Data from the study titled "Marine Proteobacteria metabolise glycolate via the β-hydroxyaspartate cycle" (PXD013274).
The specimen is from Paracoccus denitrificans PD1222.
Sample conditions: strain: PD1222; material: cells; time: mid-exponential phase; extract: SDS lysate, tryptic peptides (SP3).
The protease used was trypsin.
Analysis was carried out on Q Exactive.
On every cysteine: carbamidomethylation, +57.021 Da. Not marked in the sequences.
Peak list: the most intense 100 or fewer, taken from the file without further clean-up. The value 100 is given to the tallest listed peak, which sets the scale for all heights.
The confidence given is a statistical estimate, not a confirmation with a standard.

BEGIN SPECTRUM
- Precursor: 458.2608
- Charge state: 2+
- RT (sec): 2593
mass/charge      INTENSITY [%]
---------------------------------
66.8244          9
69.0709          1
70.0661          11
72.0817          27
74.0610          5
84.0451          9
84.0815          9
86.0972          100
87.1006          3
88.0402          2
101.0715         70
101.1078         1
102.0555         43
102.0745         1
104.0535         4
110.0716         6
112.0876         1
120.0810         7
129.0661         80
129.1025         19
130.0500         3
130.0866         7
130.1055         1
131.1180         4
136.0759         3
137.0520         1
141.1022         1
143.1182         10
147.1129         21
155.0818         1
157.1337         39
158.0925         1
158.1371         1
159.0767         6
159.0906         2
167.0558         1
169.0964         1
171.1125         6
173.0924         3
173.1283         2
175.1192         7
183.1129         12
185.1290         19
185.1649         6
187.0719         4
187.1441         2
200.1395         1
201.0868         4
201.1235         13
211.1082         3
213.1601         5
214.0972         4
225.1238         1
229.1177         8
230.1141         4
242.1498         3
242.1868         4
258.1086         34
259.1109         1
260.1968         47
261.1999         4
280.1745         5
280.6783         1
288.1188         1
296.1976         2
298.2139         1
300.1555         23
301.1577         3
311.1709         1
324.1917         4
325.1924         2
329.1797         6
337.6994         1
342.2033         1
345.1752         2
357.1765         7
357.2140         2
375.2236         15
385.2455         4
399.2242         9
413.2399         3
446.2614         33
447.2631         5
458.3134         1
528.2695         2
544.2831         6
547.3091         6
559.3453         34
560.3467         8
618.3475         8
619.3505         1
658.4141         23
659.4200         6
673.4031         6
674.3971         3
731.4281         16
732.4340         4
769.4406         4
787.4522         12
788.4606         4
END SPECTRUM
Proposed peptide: GAEVIADLK (confidence 0.99)
Modified residues: none
Monoisotopic mass: 914.5073 Da
Bonds covered: 7 of 8
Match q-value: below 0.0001
Protein: Periplasmic binding protein (Pden_1362, A1B1R9)
Taxon: Paracoccus denitrificans
Precursor neutral mass: 914.507 Da
Order not shown by the fragments: G1-A2
Annotation:
72.0817 → imm(V)
84.0451 → imm(E-H2O)
84.0815 → imm(K-NH3)
86.0972 → imm(L/I)
87.1006 → imm(L/I) isotope
88.0402 → imm(D)
101.0715 → a2
101.1078 → imm(K)
102.0555 → imm(E)
102.0745 → a2 isotope
129.0661 → b2
129.1025 → y1-H2O
130.0866 → y1-NH3
130.1055 → y1-H2O isotope
147.1129 → y1
157.1337 → internal IA-CO
158.1371 → internal IA-CO isotope
159.0767 → internal AD-CO
173.0924 → internal AE-CO
185.1290 → internal IA
185.1649 → internal VI-CO
187.0719 → internal AD
201.0868 → internal AE
201.1235 → internal EV-CO
211.1082 → internal EV-H2O
213.1601 → internal VI
229.1177 → internal EV
230.1141 → a3
242.1868 → y2-H2O
258.1086 → b3
259.1109 → b3 isotope
260.1968 → y2
261.1999 → y2 isotope
280.1745 → y5^2+
280.6783 → y5^2+ isotope
300.1555 → internal AEV
301.1577 → internal AEV isotope
324.1917 → internal EVI-H2O
325.1924 → internal EVI-H2O isotope
329.1797 → a4
342.2033 → internal EVI
357.1765 → b4
357.2140 → y3-H2O
375.2236 → y3
399.2242 → internal VIAD
413.2399 → internal AEVI
446.2614 → y4
447.2631 → y4 isotope
559.3453 → y5
560.3467 → y5 isotope
658.4141 → y6
659.4200 → y6 isotope
769.4406 → y7-H2O
787.4522 → y7
788.4606 → y7 isotope